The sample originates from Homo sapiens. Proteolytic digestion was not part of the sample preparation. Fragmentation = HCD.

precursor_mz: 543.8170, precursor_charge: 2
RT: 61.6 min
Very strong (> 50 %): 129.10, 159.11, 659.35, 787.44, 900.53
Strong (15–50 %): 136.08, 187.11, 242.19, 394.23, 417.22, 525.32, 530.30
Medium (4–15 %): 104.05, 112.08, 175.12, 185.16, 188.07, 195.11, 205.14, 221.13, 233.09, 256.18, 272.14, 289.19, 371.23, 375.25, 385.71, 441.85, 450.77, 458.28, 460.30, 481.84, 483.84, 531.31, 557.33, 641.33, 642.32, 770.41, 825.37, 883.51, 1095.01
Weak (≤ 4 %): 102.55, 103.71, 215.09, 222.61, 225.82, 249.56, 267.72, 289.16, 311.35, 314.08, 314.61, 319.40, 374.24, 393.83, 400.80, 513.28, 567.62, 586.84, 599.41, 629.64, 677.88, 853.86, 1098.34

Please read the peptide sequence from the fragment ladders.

The precursor is at m/z 543.8170, its charge is 2+, and its neutral mass is 1085.619 Da.

y series, read from the C-terminus, beginning at water plus a proton (19.018):
y1 175.12: +156.10 = R
y2 289.16: +114.04 = N
y3 417.22: +128.06 = Q
y4 530.30: +113.08 = L/I
y5 659.35: +129.05 = E
y6 787.44: +128.09 = K
y7 900.53: +113.09 = L/I
What remains between the final y ion and the whole peptide (MH+)? 186.10 = a gap that could be W, or S + V

Take a proton (1.007) as the start and read the b series from the N-terminus:
b2 187.11: +186.10 = a gap that could be S + V
b ion 557.33: +370.22 = residues not identified by this step

Combined: <gap 186.10>LKELQNR. These steps give only the mass of each gap. L is written for L/I.

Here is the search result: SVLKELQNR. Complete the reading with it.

186.10 Da is SV, whose residues add up to 186.100.
Whole peptide: calculated 1085.619 Da, measured 1085.619.

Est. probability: 99%
Peaks accounted for:
mz,ion
159.11,a2
175.12,y1
187.11,b2
242.19,int(LK)
272.14,y2-NH3
289.16,y2
371.23,int(LKE)
385.71,y6-NH3++
394.23,y6++
417.22,y3
450.77,y7++
513.28,y4-NH3
530.30,y4
557.33,b5
641.33,y5-H2O
642.32,y5-NH3
659.35,y5
770.41,y6-NH3
787.44,y6
883.51,y7-NH3
900.53,y7